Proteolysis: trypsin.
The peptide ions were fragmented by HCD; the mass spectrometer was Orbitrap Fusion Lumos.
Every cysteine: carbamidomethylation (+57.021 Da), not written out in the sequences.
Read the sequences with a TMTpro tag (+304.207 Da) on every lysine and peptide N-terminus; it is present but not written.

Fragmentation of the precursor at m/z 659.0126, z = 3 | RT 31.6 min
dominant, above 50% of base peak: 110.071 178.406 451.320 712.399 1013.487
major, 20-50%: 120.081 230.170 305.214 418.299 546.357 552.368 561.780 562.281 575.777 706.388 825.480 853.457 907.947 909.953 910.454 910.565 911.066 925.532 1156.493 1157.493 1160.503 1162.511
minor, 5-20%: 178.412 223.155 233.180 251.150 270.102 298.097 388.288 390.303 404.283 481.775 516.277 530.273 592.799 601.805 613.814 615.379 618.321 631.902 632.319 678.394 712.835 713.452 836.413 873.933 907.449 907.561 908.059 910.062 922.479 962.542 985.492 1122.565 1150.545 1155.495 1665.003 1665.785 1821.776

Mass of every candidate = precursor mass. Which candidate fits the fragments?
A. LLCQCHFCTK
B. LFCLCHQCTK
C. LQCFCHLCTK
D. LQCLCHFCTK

C = LQCFCHLCTK. Matched b and y ions per candidate: 5 for A, 5 for B, 15 for C and 7 for D.

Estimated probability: 99%
Identified fragments: 110.071 immonium H | 120.081 immonium F | 223.155 int HL-CO | 251.150 int HL | 270.102 int CH-CO | 298.097 int CH | 305.214 intact tag | 390.303 a1+ | 418.299 b1+ | 451.320 y1+ | 481.775 y5++ | 546.357 b2+ | 552.368 y2+ | 575.777 b6++ | 632.319 b7++ | 678.394 a3+ | 706.388 b3+ | 712.399 y3+ | 825.480 y4+ | 853.457 b4+ | 962.542 y5+ | 985.492 a5+ | 1013.487 b5+ | 1122.565 y6+ | 1150.545 b6+